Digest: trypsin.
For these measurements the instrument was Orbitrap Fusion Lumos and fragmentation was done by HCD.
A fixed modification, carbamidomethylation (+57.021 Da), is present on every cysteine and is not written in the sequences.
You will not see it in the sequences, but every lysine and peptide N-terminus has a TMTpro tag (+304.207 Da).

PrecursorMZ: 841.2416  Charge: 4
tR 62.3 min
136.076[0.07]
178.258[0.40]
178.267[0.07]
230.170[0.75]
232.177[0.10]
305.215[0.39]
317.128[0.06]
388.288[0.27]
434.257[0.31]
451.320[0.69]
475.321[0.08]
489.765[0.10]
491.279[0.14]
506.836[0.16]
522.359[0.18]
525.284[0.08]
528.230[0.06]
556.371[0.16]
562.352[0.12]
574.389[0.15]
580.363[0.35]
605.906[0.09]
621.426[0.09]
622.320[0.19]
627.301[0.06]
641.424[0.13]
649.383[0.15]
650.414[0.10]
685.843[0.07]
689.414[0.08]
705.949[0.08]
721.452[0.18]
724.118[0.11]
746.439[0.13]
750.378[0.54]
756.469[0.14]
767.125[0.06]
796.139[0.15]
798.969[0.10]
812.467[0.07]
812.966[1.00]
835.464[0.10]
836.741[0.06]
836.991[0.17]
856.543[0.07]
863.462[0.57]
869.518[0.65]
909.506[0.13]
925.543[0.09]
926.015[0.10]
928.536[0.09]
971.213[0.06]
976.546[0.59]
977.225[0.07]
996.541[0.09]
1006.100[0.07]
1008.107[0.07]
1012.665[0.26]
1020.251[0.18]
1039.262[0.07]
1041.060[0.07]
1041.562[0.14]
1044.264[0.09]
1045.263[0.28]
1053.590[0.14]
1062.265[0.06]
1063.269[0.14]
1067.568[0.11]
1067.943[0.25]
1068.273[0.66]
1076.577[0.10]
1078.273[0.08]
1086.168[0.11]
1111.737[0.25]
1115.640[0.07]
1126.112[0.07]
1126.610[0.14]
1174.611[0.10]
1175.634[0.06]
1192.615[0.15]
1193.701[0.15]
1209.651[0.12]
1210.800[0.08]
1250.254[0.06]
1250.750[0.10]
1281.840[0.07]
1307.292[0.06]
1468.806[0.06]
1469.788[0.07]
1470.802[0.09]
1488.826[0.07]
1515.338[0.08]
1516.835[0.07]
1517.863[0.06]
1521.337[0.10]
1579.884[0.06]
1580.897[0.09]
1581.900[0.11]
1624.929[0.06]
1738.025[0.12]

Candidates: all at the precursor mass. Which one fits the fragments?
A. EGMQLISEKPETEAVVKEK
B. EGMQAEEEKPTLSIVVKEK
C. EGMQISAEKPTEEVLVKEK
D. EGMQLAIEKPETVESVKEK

Answer: A

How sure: secure, 99%
Ions assigned:
305.22 intact tag
317.13 internal GMQ
434.26 b1
451.32 y1
491.28 b2
506.84 y3^2
528.23 internal PETEA
556.37 y4^2
562.35 y2-H2O
580.36 y2
605.91 y5^2
622.32 b3
627.30 internal PETEAV
641.42 y6^2
649.38 internal SEK
705.95 y7^2
724.12 y11^3
746.44 internal SEKP
750.38 b4
756.47 y8^2
767.13 y12^3
796.14 y13^3
812.97 b9^2
835.46 a5
836.74 precursor-H2O^4
836.99 precursor-NH3^4
863.46 b5
869.52 y10^2
926.02 b11^2
971.21 b18^3
976.55 b6
1012.67 y3
1041.06 b13^2
1041.56 b13^2 13C
1067.57 b14-H2O^2
1076.58 b14^2
1111.74 y4
1126.11 b15^2
1126.61 b15^2 13C
1174.61 b8-H2O
1192.62 b8
1193.70 y13^2
1210.80 y5
1250.25 y14^2
1250.75 y14^2 13C
1281.84 y6
1624.93 b9
1738.03 y10